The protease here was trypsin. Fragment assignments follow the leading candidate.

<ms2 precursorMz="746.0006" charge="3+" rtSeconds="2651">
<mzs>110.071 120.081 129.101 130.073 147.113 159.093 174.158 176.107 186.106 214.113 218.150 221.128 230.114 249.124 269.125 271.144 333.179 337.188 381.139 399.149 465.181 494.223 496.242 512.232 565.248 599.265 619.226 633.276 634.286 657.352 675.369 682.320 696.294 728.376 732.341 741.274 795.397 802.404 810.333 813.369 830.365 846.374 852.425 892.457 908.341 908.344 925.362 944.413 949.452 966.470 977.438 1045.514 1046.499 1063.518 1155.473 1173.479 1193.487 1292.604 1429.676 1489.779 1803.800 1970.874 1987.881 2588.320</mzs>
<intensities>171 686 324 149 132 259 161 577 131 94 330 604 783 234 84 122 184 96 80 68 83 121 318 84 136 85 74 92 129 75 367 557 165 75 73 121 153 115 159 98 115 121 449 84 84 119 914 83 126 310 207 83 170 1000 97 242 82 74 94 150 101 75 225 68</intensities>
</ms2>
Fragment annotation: y1+ (147.113), y2+ (218.150), y3+ (333.179), y4+ (496.242), y5+ (682.320), y6+ (795.397), y7+ (852.425), y8+ (966.470), y9+ (1063.518), y11+ (1292.604), y15+ (1803.800), y17+ (1987.881), b2+ (249.124), b7+ (813.369), b8+ (944.413), b10+ (1173.479), y1-H2O+ (129.101), y8-NH3+ (949.452), y9-H2O+ (1045.514), y9-NH3+ (1046.499), y17-NH3+ (1970.874), b10-H2O+ (1155.473), a2+ (221.128), int(PNG) (269.125), int(WYD) (465.181), int(PSHGW) (565.248), int(PSHGWM) (696.294), immonium H (110.071), immonium F (120.081), immonium W (159.093)
Peptide call: FTPSHGWMNDPNGLWYDAK (0.99)
Mods: none | Formula: C103H138N26O29S | Mass error: -2.0 ppm | Matched intensity: 56% | Bond coverage: 13 of 18 | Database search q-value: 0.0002 | Precursor neutral mass: 2234.980 Da | Termini: one end was not made by the enzyme | Order not fixed by the main ion series: F1-T2, P3-S4, H5-W7, N9-D10